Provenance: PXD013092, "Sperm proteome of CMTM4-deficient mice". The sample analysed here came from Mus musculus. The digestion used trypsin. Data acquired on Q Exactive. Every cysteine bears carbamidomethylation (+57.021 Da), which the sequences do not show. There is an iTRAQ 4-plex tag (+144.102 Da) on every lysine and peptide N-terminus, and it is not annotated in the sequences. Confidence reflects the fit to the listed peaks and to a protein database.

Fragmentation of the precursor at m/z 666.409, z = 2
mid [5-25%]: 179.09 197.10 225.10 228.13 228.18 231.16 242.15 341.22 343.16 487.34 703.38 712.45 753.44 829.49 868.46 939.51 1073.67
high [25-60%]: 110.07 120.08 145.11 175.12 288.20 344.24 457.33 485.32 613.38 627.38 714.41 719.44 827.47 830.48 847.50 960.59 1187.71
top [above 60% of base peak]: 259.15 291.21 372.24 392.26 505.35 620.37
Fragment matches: tag ion at 145.11, internal-QV at 228.13, a1 at 231.16, internal-LQ at 242.15, b1 at 259.15, y1 at 291.21, internal-LQV at 341.22, internal-QVD at 343.16, a2 at 344.24, b2 at 372.24, y2 at 392.26, a3 at 457.33, b3 at 485.32, y3-H2O at 487.34, y3 at 505.35, b4 at 613.38, y4 at 620.37, b5 at 712.45, y5 at 719.44, b6 at 827.47, y6-H2O at 829.49, y6-NH3 at 830.48, y6 at 847.50, y7 at 960.59, y8 at 1073.67
Call: NLLQVDLTK - very strong, 99%
PTMs: only the fixed ones; Chemical formula: C54[13C]6H106N14[15N]2O17; Calculated mass: 1330.8064 Da; Explained intensity: 75%; Order not shown by the fragments: none